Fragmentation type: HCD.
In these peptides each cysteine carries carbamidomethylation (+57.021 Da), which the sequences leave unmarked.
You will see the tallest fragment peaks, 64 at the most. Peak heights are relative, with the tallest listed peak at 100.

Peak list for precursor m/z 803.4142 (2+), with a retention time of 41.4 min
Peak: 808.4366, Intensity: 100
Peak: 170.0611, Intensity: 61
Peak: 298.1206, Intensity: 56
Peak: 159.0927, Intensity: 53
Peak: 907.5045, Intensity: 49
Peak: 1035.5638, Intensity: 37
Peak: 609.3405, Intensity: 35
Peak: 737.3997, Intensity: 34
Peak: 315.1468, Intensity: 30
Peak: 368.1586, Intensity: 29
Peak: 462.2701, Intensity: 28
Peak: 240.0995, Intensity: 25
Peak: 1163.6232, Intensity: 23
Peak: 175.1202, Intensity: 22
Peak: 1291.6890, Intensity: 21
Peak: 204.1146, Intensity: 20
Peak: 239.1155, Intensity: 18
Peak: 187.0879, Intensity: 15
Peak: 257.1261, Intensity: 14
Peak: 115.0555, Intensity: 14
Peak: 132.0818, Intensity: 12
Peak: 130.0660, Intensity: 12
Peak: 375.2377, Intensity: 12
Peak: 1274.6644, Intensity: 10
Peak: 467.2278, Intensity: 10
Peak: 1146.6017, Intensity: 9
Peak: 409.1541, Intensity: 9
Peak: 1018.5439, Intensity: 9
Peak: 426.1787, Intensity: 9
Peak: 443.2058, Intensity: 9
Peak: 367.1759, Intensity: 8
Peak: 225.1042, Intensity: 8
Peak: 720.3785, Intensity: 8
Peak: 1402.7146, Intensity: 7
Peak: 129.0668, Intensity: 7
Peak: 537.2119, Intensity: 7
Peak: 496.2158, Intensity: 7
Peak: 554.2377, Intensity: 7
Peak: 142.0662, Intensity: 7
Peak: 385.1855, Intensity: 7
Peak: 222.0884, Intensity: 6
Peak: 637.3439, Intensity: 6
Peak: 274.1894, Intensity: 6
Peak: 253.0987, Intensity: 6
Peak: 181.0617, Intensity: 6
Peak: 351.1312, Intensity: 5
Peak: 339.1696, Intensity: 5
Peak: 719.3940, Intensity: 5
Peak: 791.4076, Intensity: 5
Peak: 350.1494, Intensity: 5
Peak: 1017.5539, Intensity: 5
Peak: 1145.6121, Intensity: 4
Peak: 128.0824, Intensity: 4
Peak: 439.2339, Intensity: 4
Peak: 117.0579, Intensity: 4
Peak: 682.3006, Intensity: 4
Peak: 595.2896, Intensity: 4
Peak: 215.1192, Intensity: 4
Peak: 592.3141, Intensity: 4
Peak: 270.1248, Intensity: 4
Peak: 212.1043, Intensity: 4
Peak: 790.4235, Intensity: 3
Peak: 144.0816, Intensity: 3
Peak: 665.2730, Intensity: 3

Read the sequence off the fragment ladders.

A neutral mass of 1604.814 Da follows from the precursor at m/z 803.4142 with charge 2+.

From the C-terminus, the y series, with water plus one proton (19.018) as its origin:
y1 175.1202: +156.1024 = R
y2 274.1894: +99.0692 = V
y3 375.2377: +101.0483 = T
y4 462.2701: +87.0324 = S
y5 609.3405: +147.0704 = F
y6 737.3997: +128.0592 = Q
y7 808.4366: +71.0369 = A
y8 907.5045: +99.0679 = V
y9 1035.5638: +128.0593 = Q
y10 1163.6232: +128.0594 = Q
y11 1291.6890: +128.0658 = Q
Delta mass, final y ion to intact peptide (MH+): 314.13 = a gap that could be Q + W

For the b series, read from the N-terminus and start from a proton (1.007):
b2 315.1468: +314.1395 = a gap that could be Q + W
b3 443.2058: +128.0590 = Q

Reading, N- to C-terminus: <gap 314.1395>QQQVAQFSTVR (unresolved stretches are given as masses).

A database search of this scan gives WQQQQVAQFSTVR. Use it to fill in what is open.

314.1395: WQ, 314.138 by calculation
Its calculated mass is 1604.806 Da, and the precursor gives 1604.814.

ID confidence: secure, 99%
Ion assignments:
  159.0927 Imm-W
  175.1202 y1
  257.1261 internal-QQ
  274.1894 y2
  298.1206 b2-NH3
  315.1468 b2
  375.2377 y3
  385.1855 internal-QQQ
  426.1787 b3-NH3
  443.2058 b3
  462.2701 y4
  554.2377 b4-NH3
  592.3141 y5-NH3
  609.3405 y5
  637.3439 y11-H2O++
  682.3006 b5-NH3
  719.3940 y6-H2O
  720.3785 y6-NH3
  737.3997 y6
  790.4235 y7-H2O
  791.4076 y7-NH3
  808.4366 y7
  907.5045 y8
  1017.5539 y9-H2O
  1018.5439 y9-NH3
  1035.5638 y9
  1145.6121 y10-H2O
  1146.6017 y10-NH3
  1163.6232 y10
  1274.6644 y11-NH3
  1291.6890 y11
  1402.7146 y12-NH3